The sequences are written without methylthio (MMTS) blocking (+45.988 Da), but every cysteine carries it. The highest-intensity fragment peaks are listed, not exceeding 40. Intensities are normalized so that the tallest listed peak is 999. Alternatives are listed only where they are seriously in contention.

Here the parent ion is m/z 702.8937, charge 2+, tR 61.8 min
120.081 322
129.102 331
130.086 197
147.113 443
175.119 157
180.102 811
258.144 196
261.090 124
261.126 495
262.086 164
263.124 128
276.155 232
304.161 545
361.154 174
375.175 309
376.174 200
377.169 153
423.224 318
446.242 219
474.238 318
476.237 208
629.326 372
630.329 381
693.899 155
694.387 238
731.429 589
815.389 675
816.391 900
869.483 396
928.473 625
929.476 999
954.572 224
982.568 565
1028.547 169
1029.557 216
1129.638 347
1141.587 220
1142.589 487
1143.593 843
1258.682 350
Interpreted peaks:
- 120.081: F immonium
- 129.102: y1-H2O
- 130.086: y1-NH3
- 147.113: y1
- 258.144: y2-H2O
- 276.155: y2
- 423.224: y3
- 869.483: b8
- 954.572: a9
- 982.568: b9
- 1129.638: b10
- 1258.682: b11
Peptide: VRNEVLTGIFEK - 0.90
Molecular formula: C63H105N17O19
Calculated mass: 1403.7773 Da
Bond coverage: 4 of 11
Measured neutral mass: 1403.773 Da
Order not fixed by the main ion series: V1-G8

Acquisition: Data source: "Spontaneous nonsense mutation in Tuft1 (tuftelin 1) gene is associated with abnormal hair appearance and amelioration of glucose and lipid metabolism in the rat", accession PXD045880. The sample was sourced from Rattus norvegicus. Conditions of this sample: strain: BXH6 recombinant inbred; material: liver; genotype: Tuft1 nonsense mutant. Cleavage enzyme: trypsin. MS2 spectra: HCD, acquired on Orbitrap Exploris 480.